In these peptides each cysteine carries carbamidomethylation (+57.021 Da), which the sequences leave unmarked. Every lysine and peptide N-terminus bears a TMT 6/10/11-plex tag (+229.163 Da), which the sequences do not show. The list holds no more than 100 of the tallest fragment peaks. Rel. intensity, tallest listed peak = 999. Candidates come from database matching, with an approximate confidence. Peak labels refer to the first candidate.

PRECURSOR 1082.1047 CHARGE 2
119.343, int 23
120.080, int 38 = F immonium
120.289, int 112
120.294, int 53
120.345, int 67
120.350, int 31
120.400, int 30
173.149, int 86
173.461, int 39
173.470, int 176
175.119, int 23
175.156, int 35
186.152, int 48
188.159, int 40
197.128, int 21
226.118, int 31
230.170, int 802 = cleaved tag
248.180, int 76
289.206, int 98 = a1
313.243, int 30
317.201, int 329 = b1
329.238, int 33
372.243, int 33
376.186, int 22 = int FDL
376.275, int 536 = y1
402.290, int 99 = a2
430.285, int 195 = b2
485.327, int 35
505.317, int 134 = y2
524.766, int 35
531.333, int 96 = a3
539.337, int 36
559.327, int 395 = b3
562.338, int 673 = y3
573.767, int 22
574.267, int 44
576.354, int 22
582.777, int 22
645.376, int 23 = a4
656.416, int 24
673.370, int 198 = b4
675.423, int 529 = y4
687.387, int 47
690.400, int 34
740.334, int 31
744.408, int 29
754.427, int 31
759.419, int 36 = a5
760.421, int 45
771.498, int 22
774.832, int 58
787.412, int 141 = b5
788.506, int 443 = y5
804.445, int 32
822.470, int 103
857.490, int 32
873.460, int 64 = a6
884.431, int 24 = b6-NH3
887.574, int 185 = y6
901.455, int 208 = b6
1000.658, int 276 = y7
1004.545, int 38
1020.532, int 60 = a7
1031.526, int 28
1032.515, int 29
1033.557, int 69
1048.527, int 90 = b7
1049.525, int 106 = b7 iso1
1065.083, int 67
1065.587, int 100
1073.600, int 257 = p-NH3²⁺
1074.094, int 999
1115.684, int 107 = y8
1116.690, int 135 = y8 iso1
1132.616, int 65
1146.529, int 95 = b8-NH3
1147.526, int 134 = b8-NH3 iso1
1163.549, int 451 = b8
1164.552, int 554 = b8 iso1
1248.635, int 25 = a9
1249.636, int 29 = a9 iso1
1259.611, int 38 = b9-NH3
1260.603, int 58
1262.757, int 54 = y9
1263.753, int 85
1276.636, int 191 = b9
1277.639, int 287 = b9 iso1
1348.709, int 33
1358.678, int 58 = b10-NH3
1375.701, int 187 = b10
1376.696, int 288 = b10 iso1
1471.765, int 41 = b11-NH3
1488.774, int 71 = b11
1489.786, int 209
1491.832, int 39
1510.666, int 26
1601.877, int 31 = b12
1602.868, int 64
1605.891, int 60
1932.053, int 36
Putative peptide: SLENNNFDLVILGEK
Confidence: 0.99
Also possible: none in contention
Mods: only the fixed ones | Elemental formula: C91[13C]8H161N21[15N]2O30 | Monoisotopic mass: 2162.1989 Da | Mass error: -1.9 ppm | Protein match: ATP synthase subunit gamma (CTHT_0057740, G0SCM3) | Location: 121-135 | Stretches of unproven order: none

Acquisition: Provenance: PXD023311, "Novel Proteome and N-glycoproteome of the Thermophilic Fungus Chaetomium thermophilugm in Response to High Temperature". Source species: Thermochaetoides thermophila. Experimental condition: strain: CGMCC 3.17990; material: mycelium; medium: CCM medium; time: 3 days growth; temperature: 30, 50 and 55 °C mixed in one TMT set; fraction: 1. Proteins were cut into peptides with trypsin. Mass spectrometer Q Exactive Plus, fragmentation HCD.